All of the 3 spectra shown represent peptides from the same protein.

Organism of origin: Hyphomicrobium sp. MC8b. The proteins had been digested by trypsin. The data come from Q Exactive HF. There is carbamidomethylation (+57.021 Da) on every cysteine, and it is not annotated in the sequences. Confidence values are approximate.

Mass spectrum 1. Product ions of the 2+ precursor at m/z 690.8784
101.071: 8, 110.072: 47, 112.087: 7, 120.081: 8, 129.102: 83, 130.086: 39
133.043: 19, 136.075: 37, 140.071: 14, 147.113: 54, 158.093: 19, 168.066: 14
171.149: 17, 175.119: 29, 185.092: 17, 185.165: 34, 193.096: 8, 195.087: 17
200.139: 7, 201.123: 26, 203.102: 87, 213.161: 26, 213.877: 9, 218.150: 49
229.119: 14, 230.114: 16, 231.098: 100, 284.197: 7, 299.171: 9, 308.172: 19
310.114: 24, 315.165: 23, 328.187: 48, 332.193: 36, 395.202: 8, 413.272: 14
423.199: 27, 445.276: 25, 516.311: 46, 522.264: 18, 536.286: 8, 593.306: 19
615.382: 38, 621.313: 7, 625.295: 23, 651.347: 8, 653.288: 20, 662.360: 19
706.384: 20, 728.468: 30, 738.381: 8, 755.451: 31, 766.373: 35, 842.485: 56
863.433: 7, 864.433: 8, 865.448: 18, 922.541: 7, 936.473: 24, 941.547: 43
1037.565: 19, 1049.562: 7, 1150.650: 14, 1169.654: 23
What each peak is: y1 +K = 147.113, y2 +A = 218.150, y3 +N = 332.193, y4 +L = 445.276, y5 +A = 516.311, y6 +V = 615.382, y7 +L = 728.468, y9 +GH = 922.541, y10 +D = 1037.565, y11 +L = 1150.650, b2 +TQ[Deamidated] = 231.098, b6 = 653.288, b7 +L = 766.373, b8 +V = 865.448, b9 +A = 936.473, b10 +L = 1049.562, y1-H2O = 129.102, y1-NH3 = 130.086, y2-H2O = 200.139, y2-NH3 = 201.123, y3-NH3 = 315.165, a2 = 203.102, a6 = 625.295, a7 = 738.381, int LV-CO = 185.165, int GH = 195.087, int LV = 213.161, int LD = 229.119, int LVA = 284.197, int ALN = 299.171, int GHL = 308.172, int DGH = 310.114, int LDGH = 423.199, imm H = 110.072
Assignment: TQ[Deamidated]LDGHLVALNAK
Confidence in the match: high

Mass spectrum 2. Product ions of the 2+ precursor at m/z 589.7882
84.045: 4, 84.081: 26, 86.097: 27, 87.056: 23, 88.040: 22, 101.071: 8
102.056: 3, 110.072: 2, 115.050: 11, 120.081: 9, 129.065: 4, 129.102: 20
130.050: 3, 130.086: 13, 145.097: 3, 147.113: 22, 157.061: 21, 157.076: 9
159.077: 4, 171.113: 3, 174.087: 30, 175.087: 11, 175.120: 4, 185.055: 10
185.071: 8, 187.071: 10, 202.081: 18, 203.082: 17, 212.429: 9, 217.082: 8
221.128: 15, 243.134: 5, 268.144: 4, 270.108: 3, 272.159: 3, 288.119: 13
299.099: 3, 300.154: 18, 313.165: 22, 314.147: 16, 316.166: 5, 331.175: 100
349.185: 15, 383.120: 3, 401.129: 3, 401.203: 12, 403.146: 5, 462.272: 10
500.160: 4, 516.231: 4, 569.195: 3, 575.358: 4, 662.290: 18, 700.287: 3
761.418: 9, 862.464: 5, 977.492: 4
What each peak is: y1 +K = 147.113, y2 +W[Oxidation] = 349.185, y3 +L = 462.272, y4 +L = 575.358, y6 +GE = 761.418, y7 +T = 862.464, y8 +D = 977.492, b2 +NS = 202.081, y1-H2O = 129.102, y1-NH3 = 130.086, y2-H2O = 331.175, b2-NH3 = 185.055, b3-H2O = 299.099, b4-NH3 = 401.129, a1 = 87.056, a2 = 174.087, int TGE-H2O = 270.108, int TGE = 288.119, int GEL = 300.154, int TGEL = 401.203, int DTGE = 403.146, imm E-H2O = 84.045, imm K-NH3 = 84.081, imm L/I = 86.097, imm D = 88.040, imm E = 102.056
Assignment: NSDTGELLW[Oxidation]K
Confidence in the match: fairly high

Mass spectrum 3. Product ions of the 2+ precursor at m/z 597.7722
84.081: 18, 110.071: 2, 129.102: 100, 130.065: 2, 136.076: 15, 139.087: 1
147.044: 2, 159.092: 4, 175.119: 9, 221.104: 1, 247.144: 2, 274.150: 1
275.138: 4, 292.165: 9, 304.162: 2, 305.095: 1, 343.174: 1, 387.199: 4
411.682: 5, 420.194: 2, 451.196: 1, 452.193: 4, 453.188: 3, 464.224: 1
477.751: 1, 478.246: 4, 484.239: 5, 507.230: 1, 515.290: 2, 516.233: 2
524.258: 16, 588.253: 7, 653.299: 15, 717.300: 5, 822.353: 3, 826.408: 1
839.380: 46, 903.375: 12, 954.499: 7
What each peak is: y1 +R = 175.119, y2 +E = 304.162, y3 +M[Oxidation] = 451.196, y4 +H = 588.253, y5 +E = 717.300, y6 +W = 903.375, y6++ = 452.193, y7++ +K = 516.233, b2 +YK = 292.165, b3 +W = 478.246, y3-CH4SO = 387.199, y4-CH4SO = 524.258, y5-CH4SO = 653.299, y6-CH4SO = 839.380, y6-CH4SO++ = 420.194, y7-CH4SO++ = 484.239, y7-H2O++ = 507.230, b2-H2O = 274.150, b2-NH3 = 275.138, int WEH = 453.188, imm K-NH3 = 84.081, imm H = 110.071, imm Y = 136.076, imm W = 159.092
Assignment: YKWEHM[Oxidation]ER
Confidence in the match: high

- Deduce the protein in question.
  Methanol dehydrogenase (Cytochrome) large subunit apoprotein (SAMN04488557_2193, A0A1I7NHC5, Hyphomicrobium facile).

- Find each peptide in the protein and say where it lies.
  TQLDGHLVALNAK (159-171), YKWEHMER (497-504), NSDTGELLWK (532-541).

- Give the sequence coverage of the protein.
  Coverage: 31 of 629 residues, 5%.